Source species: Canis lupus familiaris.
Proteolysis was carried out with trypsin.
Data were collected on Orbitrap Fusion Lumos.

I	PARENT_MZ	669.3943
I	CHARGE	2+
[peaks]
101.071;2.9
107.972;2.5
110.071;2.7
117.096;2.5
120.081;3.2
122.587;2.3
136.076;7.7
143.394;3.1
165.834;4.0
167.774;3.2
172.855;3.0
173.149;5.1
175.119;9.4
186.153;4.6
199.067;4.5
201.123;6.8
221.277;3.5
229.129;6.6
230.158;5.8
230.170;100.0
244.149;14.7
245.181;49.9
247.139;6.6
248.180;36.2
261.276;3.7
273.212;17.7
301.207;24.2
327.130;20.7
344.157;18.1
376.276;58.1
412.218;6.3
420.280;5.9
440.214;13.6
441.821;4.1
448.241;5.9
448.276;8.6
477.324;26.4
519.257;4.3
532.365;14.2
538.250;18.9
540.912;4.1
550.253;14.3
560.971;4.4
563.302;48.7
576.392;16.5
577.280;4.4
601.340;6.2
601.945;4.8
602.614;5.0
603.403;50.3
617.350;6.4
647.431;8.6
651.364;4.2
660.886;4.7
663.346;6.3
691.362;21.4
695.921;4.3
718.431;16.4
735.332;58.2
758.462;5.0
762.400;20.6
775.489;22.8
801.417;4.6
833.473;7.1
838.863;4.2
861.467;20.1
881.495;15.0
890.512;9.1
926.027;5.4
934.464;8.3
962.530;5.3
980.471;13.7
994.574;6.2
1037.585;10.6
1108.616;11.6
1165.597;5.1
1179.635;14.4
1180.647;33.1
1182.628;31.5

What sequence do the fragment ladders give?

The precursor appears at m/z 669.3943 with charge 2+; its neutral mass is 1336.774 Da.

The y-ion series, read from the C-terminus, with a start of 19.018 (water plus a proton):
y1 376.276: +357.258 = K(+229.16)
y2 477.324: +101.048 = T
y3 576.392: +99.068 = V
y4 647.431: +71.039 = A
y5 775.489: +128.058 = Q
y6 890.512: +115.023 = D
y7 1037.585: +147.073 = F
What is left from the last y ion to MH+: 300.20 = A with the terminal +229.16

b ions in order from the N-terminus, measured from a proton (1.007):
b1 301.207: +300.200 = A with the terminal +229.16
b2 448.276: +147.069 = F
b3 563.302: +115.026 = D
b4 691.362: +128.060 = Q
b5 762.400: +71.038 = A
b6 861.467: +99.067 = V
The whole peptide (MH+ - H2O) lies 458.30 above the last b ion, matching a gap that could be K(+229.16) + T

The peptide in the match is [TMT6plex]-AFDQAVTK[TMT6plex], at 1336.776 Da by calculation.

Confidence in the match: firm, 99%
Annotated peaks:
230.170 whole tag
376.276 y1
563.302 b3
477.324 y2
301.207 b1
775.489 y5
691.362 b4
762.400 b5
861.467 b6
273.212 a1
576.392 y3
1037.585 y7
890.512 y6
448.276 b2
647.431 y4
833.473 a6
420.280 a2
758.462 y5-NH3
660.886 precursor-NH3²⁺
120.081 F immonium
101.071 Q immonium